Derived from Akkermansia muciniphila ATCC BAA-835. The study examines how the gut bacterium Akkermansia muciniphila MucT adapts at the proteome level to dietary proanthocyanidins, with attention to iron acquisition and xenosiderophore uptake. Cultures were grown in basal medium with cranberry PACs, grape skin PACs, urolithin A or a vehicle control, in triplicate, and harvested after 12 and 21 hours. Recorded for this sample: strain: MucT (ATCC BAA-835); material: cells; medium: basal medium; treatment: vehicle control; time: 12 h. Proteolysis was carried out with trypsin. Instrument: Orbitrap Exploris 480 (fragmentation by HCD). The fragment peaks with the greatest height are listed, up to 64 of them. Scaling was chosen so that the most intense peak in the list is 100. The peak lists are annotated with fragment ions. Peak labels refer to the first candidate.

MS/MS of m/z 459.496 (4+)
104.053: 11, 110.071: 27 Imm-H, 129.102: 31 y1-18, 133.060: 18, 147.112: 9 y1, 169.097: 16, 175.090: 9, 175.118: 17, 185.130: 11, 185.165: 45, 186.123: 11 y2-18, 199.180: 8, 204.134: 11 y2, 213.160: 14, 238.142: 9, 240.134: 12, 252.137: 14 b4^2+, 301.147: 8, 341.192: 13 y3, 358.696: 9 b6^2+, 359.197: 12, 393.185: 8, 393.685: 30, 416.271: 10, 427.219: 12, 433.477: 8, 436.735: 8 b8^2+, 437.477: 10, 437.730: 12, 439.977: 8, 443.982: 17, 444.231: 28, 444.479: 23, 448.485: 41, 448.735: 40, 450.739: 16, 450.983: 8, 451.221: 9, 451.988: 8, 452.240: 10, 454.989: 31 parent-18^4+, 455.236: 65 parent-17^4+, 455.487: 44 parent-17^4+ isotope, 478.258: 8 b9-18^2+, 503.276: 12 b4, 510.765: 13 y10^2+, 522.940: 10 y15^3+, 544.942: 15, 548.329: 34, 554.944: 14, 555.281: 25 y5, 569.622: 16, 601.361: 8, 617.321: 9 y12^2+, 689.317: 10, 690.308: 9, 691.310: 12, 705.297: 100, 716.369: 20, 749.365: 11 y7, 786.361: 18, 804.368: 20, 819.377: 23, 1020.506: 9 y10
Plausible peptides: {"[Delta:H(2)C(2)]-NKPHVNVGTIGHVDHGK": "more likely than not, 70%"}